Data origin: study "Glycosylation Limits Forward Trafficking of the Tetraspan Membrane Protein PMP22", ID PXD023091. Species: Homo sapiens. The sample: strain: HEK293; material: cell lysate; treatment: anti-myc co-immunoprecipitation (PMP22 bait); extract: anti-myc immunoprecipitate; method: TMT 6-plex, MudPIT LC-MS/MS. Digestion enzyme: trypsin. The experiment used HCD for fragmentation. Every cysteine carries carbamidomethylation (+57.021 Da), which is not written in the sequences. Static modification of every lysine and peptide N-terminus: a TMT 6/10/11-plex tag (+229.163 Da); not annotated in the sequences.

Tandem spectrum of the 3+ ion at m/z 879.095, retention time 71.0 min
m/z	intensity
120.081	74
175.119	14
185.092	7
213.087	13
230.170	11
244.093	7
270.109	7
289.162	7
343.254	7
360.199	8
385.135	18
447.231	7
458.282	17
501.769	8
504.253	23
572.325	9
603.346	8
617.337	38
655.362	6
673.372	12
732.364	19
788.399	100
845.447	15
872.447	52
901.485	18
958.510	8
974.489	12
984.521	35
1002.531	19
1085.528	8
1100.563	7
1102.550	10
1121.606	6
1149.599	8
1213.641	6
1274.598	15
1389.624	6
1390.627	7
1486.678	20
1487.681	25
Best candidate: LDGGTDITFPDGDQELDLGSAGGR, probability 0.99
Mods: only the fixed ones
Calculated monoisotopic mass: 2634.2612 Da
Bonds covered: 20 of 23
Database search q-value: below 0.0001
Protein: Probable RNA-binding protein 23 (RBM23, Q86U06)
Protein positions: 343-366
Order not shown by the fragments: G12-D13
Interpreted peaks: imm F = 120.081; y1 = 175.119; PD-CO internal = 185.092; PD internal = 213.087; whole tag = 230.170; DQ internal = 244.093; PDG internal = 270.109; y3 = 289.162; b1 = 343.254; y4 = 360.199; PDGD internal = 385.135; y5 = 447.231; b2 = 458.282; y6 = 504.253; b4 = 572.325; y7 = 617.337; b5-H2O = 655.362; b5 = 673.372; y8 = 732.364; b6 = 788.399; y9 = 845.447; b7 = 901.485; y10 = 974.489; b8-H2O = 984.521; b8 = 1002.531; y11-NH3 = 1085.528; y11 = 1102.550; a9 = 1121.606; b9 = 1149.599; y13 = 1274.598; y14 = 1389.624; y14 iso1 = 1390.627; y15 = 1486.678; y15 iso1 = 1487.681